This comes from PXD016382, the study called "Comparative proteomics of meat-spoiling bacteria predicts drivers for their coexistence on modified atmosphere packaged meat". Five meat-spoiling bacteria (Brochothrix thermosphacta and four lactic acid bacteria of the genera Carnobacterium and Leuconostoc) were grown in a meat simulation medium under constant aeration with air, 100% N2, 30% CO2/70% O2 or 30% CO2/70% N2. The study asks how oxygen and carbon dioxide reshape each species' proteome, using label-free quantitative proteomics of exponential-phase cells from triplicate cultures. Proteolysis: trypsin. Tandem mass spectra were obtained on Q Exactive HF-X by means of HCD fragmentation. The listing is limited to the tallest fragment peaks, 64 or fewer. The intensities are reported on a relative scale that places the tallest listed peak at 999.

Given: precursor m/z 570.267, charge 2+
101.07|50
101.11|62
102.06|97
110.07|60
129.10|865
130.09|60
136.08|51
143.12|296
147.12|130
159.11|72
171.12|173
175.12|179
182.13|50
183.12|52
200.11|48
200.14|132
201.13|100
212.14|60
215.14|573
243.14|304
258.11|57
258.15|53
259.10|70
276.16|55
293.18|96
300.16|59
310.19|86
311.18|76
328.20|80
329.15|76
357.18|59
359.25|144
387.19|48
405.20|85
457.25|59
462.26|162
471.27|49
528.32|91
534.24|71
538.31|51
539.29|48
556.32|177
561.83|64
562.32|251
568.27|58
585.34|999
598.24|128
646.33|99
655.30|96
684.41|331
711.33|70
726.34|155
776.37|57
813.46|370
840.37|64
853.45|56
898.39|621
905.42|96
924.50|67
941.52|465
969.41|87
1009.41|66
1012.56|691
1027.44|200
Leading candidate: AVEEIEM(+15.99)M(+15.99)R
Match probability: 90%
PTMs: oxidation on M7 and oxidation on M8 | Theoretical neutral mass: 1138.4998 Da | Intensity explained: 13% | Bonds covered: 5 of 8 | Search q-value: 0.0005 | Organism: Carnobacterium divergens | Order not shown by the fragments: A1-V2, E6-M8
Marked peaks: E immonium (102.06) | a2 (143.12) | b2 (171.12) | y1 (175.12) | b3 (300.16) | y4-CH4SO (534.24) | y4 (598.24) | y5 (711.33) | y6-CH4SO (776.37) | y6 (840.37) | y7-CH4SO (905.42) | y7 (969.41)